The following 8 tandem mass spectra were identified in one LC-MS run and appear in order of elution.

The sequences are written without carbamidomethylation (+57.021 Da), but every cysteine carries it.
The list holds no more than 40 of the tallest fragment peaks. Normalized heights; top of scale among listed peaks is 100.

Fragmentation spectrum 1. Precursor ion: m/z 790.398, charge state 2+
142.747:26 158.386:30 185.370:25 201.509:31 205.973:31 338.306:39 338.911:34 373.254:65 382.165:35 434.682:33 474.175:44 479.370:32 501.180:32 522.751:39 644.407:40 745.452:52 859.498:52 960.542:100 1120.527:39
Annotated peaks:
  373.25 y3
  474.18 b5-H2O
  644.41 y6
  745.45 y7
  859.50 y8
  960.54 y9
Match: SDTSTQTNTSAIVVR
Estimated probability: 90%
Share of listed intensity explained: 45% | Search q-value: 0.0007 | Measured neutral mass: 1578.781 Da | Stretches of unproven order: S1-Q6, S10-I12, V13-R15

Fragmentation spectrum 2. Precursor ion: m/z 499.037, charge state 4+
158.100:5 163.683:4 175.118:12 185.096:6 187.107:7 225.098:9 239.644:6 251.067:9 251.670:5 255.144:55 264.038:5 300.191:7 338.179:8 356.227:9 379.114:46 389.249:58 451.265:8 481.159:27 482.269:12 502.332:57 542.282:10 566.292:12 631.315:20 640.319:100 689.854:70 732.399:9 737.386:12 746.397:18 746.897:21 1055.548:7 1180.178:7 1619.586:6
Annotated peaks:
  225.10 b2
  251.67 y5 2+
  338.18 b3
  356.23 internal IGGK
  389.25 y4
  451.27 b4
  502.33 y5
  566.29 b5
  631.32 b12-H2O 2+
  640.32 b12 2+
  689.85 b13 2+
  737.39 b14-H2O 2+
  746.40 b14 2+
  746.90 b14 2+ 13C
Match: HSLIDGINRGTDVLIGGKK
Estimated probability: 90%
Share of listed intensity explained: 63% | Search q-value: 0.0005 | Measured neutral mass: 1992.119 Da | Stretches of unproven order: H1-S2, G6-D12, G16-K19

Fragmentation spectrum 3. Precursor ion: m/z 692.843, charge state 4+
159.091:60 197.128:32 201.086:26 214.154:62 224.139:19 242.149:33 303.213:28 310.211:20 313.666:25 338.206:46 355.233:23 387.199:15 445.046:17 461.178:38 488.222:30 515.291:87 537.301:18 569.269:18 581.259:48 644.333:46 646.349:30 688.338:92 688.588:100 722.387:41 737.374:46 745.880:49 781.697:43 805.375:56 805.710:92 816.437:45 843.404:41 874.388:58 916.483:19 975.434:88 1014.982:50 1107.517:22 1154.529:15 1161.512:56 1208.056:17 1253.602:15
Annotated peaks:
  159.09 W immonium
  201.09 internal AE
  214.15 a2
  224.14 b2-H2O
  242.15 b2
  303.21 y2
  313.67 y5-H2O 2+
  338.21 b3-NH3
  355.23 b3
  387.20 internal TVW
  488.22 y8 2+
  515.29 y4
  537.30 b5-H2O
  581.26 y9 2+
  644.33 y5
  688.34 p-H2O 4+
  688.59 p-NH3 4+
  722.39 b7-H2O
  745.88 b14-H2O 2+
  781.70 y20 3+
  805.38 y21 3+
  805.71 y21 3+ 13C
  874.39 y7
  975.43 y8
  1014.98 y17 2+
  1107.52 y19 2+
  1161.51 y9
Match: QLIAEANPADRDITVWTDDEPDRK
Estimated probability: 90%
Share of listed intensity explained: 79% | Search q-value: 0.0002 | Measured neutral mass: 2767.343 Da | Stretches of unproven order: Q1-L2, A6-N7, P8-V15, P21-D22, R23-K24

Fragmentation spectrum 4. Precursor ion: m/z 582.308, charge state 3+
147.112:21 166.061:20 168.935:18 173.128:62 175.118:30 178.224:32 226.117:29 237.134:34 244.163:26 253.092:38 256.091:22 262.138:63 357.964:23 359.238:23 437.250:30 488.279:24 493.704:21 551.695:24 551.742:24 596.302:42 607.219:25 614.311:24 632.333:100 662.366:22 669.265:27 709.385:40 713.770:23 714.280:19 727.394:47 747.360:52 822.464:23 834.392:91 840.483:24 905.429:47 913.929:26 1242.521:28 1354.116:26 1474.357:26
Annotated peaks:
  175.12 y1
  226.12 internal PQ
  359.24 y3
  488.28 y4
  596.30 b6-H2O
  614.31 b6
  632.33 y6
  709.39 b7-H2O
  727.39 b7
  747.36 y7
  822.46 b8-H2O
  834.39 y8
  840.48 b8
  905.43 y9
Match: TPQVSTILASDGSEIAR
Estimated probability: 99%
Share of listed intensity explained: 47% | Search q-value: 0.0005 | Measured neutral mass: 1743.902 Da | Stretches of unproven order: T1-T6, G12-S13, I15-A16

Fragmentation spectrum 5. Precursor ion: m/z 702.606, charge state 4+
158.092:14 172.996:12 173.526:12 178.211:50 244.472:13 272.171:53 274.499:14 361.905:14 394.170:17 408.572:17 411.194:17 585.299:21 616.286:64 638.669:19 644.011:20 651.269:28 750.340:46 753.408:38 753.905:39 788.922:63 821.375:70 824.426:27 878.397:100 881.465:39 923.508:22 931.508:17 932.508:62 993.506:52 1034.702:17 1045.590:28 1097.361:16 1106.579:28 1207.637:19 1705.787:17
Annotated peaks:
  158.09 y1-NH3
  272.17 y2
  411.19 b7 2+
  585.30 y5
  616.29 b12 2+
  644.01 y19 3+
  651.27 b5
  750.34 b6
  753.41 y14 2+
  753.91 y14 2+ 13C
  788.92 y15 2+
  821.38 b7
  878.40 b8
  881.47 y17 2+
  993.51 y9
  1106.58 y10
  1207.64 y11
Match: DRYDTVAGPANAAANLTLGLTHSPEPR
Estimated probability: 90%
Share of listed intensity explained: 66% | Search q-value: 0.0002 | Measured neutral mass: 2806.395 Da | Stretches of unproven order: D1-T5, P9-A10, N11-A12, A14-L16, G19-H22, S23-E25, P26-R27

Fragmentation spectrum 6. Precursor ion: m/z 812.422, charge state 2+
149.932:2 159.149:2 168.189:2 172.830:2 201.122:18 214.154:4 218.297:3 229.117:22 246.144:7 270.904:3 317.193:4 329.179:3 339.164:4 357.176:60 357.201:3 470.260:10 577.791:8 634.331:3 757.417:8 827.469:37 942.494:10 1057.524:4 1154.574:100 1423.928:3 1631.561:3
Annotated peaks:
  201.12 a2
  229.12 b2
  317.19 y3
  329.18 a3
  339.16 b3-H2O
  357.18 b3
  357.20 y8-NH3 2+
  470.26 b4
  577.79 y12 2+
  634.33 y13 2+
  827.47 y9
  942.49 y10
  1057.52 y11
  1154.57 y12
Match: DLQIPDDPASAIAAAR
Estimated probability: 90%
Share of listed intensity explained: 88% | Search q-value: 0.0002 | Measured neutral mass: 1622.829 Da | Stretches of unproven order: D1-L2, P8-A13, A14-R16

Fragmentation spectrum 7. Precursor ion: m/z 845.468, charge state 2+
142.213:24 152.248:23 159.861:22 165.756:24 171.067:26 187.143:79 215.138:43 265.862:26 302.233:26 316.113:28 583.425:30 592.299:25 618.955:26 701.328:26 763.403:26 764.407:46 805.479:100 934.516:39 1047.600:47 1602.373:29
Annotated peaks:
  187.14 a2
  215.14 b2
  316.11 internal GEE
  805.48 y7
  934.52 y8
  1047.60 y9
Match: TLGEELLEPTLIYAK
Estimated probability: 90%
Share of listed intensity explained: 47% | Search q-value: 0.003 | Measured neutral mass: 1688.921 Da | Stretches of unproven order: T1-L2, G3-L6, P9-K15

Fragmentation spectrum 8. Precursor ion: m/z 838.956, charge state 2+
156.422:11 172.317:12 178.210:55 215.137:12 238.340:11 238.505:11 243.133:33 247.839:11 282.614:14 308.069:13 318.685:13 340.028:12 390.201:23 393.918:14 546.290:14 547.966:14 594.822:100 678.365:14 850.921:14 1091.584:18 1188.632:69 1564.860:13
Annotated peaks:
  215.14 a2
  243.13 b2
  390.20 b3
  546.29 y9 2+
  594.82 y10 2+
  1091.58 y9
  1188.63 y10
Match: ELFVPPALFPDYLR
Estimated probability: 90%
Share of listed intensity explained: 53% | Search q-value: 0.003 | Measured neutral mass: 1675.897 Da | Stretches of unproven order: E1-L2, P6-R14

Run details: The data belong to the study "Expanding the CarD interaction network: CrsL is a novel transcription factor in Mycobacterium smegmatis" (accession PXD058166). Sample organism: Mycolicibacterium smegmatis. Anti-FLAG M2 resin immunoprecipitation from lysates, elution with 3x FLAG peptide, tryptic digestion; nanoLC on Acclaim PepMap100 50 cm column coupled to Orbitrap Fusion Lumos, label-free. Conditions of this sample: material: cells; genotype: CarD-FLAG; treatment: anhydrotetracycline induction; dose: 1 ng/mL anhydrotetracycline; time: stationary phase (24 h); medium: Middlebrook 7H9 with 0.2% glycerol and 0.05% Tween 80; extract: anti-FLAG immunoprecipitation eluate. Cleaved with trypsin. Tandem mass spectra were obtained on Orbitrap Fusion Lumos by means of HCD fragmentation.